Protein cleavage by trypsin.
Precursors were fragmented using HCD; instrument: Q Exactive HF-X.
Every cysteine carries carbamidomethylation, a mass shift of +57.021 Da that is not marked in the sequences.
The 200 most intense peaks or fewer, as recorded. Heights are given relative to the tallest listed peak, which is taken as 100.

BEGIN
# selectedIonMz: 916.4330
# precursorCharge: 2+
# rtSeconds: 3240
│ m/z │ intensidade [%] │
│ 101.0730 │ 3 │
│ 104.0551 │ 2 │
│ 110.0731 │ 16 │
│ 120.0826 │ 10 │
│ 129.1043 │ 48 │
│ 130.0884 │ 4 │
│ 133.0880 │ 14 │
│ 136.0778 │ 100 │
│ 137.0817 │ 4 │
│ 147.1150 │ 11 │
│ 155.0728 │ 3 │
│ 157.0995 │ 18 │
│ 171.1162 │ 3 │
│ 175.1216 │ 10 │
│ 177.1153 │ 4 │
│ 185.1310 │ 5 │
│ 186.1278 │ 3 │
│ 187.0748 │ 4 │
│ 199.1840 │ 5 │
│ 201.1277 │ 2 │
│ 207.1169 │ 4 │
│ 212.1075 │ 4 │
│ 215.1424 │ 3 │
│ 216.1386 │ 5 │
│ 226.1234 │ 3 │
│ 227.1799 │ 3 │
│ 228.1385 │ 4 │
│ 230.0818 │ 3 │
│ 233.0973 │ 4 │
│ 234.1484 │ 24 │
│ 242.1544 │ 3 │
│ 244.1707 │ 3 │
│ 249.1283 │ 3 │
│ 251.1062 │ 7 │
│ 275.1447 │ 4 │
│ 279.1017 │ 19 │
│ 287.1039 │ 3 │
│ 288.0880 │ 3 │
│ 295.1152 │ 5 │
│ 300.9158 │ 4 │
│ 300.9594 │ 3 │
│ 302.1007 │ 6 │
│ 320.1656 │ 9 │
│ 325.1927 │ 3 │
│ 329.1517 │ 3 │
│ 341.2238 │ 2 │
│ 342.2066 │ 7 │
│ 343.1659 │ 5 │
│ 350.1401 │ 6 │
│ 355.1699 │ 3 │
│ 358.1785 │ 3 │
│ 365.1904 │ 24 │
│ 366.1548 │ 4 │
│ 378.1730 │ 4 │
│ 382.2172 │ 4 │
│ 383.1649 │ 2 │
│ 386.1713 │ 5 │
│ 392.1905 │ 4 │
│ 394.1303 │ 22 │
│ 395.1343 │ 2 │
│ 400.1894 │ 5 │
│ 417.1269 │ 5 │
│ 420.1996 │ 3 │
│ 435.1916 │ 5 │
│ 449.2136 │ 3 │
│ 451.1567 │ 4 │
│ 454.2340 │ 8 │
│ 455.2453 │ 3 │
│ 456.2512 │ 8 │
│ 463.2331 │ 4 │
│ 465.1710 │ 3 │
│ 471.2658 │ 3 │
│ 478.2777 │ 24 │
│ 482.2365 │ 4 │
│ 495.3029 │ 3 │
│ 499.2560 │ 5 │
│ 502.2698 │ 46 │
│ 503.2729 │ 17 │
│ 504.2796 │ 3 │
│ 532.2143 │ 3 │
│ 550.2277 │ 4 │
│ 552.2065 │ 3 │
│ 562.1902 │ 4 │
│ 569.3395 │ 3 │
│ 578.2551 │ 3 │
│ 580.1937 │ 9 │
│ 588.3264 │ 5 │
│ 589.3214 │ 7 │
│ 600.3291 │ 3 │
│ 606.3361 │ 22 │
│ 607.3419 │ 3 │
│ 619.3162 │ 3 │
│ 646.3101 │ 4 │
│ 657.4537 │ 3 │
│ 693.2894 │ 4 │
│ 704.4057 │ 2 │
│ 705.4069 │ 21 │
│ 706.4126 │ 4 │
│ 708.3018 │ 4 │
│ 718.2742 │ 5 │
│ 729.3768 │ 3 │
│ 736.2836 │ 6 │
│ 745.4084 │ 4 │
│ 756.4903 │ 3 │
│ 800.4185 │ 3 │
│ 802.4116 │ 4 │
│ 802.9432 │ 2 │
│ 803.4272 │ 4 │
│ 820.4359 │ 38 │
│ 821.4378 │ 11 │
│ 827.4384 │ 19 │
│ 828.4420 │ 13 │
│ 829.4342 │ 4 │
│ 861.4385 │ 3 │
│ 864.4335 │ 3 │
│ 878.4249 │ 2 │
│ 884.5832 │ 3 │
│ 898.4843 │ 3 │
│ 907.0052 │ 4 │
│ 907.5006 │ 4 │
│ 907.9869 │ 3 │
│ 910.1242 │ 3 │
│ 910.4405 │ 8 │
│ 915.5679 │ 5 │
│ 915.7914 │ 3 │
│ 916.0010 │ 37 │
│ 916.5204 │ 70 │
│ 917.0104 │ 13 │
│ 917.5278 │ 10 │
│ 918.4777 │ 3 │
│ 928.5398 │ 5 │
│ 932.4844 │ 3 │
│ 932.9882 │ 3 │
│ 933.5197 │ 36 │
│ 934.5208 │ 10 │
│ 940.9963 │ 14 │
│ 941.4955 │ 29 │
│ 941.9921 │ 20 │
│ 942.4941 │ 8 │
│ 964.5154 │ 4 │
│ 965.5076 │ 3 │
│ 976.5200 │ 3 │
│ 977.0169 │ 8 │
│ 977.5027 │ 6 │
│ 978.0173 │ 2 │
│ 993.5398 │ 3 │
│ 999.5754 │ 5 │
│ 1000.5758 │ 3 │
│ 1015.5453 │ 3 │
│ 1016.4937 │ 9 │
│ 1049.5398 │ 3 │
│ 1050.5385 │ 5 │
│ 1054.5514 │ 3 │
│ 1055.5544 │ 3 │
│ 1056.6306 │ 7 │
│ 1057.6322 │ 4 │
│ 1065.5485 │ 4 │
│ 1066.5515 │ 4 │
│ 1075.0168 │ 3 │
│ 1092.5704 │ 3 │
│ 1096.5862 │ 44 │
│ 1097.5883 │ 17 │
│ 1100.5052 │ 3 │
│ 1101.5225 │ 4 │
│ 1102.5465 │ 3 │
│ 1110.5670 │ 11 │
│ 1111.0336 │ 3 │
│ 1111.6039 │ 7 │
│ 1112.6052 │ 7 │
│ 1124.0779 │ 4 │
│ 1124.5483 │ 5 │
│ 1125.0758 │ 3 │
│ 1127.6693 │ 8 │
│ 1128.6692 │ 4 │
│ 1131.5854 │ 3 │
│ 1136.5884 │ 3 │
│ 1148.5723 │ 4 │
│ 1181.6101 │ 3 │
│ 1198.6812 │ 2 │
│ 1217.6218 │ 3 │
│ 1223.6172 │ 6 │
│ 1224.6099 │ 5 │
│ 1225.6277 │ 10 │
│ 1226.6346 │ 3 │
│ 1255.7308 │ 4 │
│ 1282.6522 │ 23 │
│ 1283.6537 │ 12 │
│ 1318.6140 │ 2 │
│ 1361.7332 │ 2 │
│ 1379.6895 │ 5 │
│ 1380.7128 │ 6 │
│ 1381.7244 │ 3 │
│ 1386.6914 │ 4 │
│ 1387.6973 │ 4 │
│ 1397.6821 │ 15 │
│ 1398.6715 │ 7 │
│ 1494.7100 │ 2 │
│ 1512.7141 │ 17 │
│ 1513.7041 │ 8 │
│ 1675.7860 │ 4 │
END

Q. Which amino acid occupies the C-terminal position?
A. Lysine [K].

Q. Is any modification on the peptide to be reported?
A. No, there is none to report.

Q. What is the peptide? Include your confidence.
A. GVYDDGEYLDVQLMSK
Probability: 0.90

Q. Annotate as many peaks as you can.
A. imm Q = 101.0730, imm M = 104.0551, a2+ = 129.1043, y1-NH3+ = 130.0884, imm Y = 136.0778, imm Y isotope = 137.0817, y1+ = 147.1150, b2+ = 157.0995, internal GE = 187.0748, y2-H2O+ = 216.1386, internal VQ = 228.1385, y2+ = 234.1484, internal QL = 242.1544, internal YD-CO = 251.1062, internal YD = 279.1017, internal DDG = 288.0880, internal DGE = 302.1007, b3+ = 320.1656, internal VQL = 341.2238, internal DVQ = 343.1659, internal GEY = 350.1401, y3+ = 365.1904, internal VYD = 378.1730, internal YLD = 392.1905, internal YDD = 394.1303, internal YDD isotope = 395.1343, b4+ = 435.1916, internal LDVQ = 456.2512, internal DGEY = 465.1710, y4+ = 478.2777, b5-H2O+ = 532.2143, b5+ = 550.2277, y5-H2O+ = 588.3264, y5+ = 606.3361, y5+ isotope = 607.3419, y6+ = 705.4069, y6+ isotope = 706.4126, b7-H2O+ = 718.2742, b7+ = 736.2836, y7+ = 820.4359, y7+ isotope = 821.4378, y8+ = 933.5197, y8+ isotope = 934.5208, y9+ = 1096.5862, y9+ isotope = 1097.5883, y10+ = 1225.6277, y10+ isotope = 1226.6346, y11+ = 1282.6522, y11+ isotope = 1283.6537, y12+ = 1397.6821, y13-H2O+ = 1494.7100, y13+ = 1512.7141, y14+ = 1675.7860

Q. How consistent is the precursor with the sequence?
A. Calculated m/z 916.4246 implies an error of +9.2 ppm.